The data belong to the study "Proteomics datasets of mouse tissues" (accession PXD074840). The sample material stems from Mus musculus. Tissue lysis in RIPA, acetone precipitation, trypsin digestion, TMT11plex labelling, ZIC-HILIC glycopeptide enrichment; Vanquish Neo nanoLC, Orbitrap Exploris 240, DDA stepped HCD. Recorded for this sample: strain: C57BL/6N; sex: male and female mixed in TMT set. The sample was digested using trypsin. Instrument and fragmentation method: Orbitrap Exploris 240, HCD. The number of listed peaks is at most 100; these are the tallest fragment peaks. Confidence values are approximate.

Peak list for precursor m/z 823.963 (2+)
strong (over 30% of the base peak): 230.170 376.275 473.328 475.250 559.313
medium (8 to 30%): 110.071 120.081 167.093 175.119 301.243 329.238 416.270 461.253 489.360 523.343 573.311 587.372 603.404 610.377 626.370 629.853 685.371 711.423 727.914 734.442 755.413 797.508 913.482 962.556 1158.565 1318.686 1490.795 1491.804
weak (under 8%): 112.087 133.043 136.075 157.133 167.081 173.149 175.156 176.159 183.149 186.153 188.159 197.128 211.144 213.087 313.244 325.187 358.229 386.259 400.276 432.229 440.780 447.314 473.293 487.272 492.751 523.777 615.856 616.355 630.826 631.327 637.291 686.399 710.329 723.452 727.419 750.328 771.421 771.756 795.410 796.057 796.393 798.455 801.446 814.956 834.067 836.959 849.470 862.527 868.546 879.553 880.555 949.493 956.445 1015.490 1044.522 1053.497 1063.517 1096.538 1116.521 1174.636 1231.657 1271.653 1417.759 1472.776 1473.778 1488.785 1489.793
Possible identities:
- (tmt)-VSGPDLDMNLK(tmt) (near certain)
Chemical formula: C66[13C]8H125N15[15N]2O22S; Calculated mass: 1645.9115 Da; Intensity explained: 37%; Cleavages seen: 9 of 10; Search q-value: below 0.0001; From protein: AHNAK nucleoprotein (Ahnak, E9Q616)
Annotation: 230.170 -> cleaved tag; 376.275 -> y1; 329.238 -> b1; 685.371 -> b5; 913.482 -> b7; 734.442 -> y4; 301.243 -> a1; 1318.686 -> y10; 962.556 -> y6; 416.270 -> b2; 1158.565 -> b9; 489.360 -> y2; 603.404 -> y3; 849.470 -> y5; 473.293 -> b3; 1231.657 -> y9; 1174.636 -> y8; 1044.522 -> b8; 814.956 -> parent-H2O^2; 798.455 -> b6; 1271.653 -> b10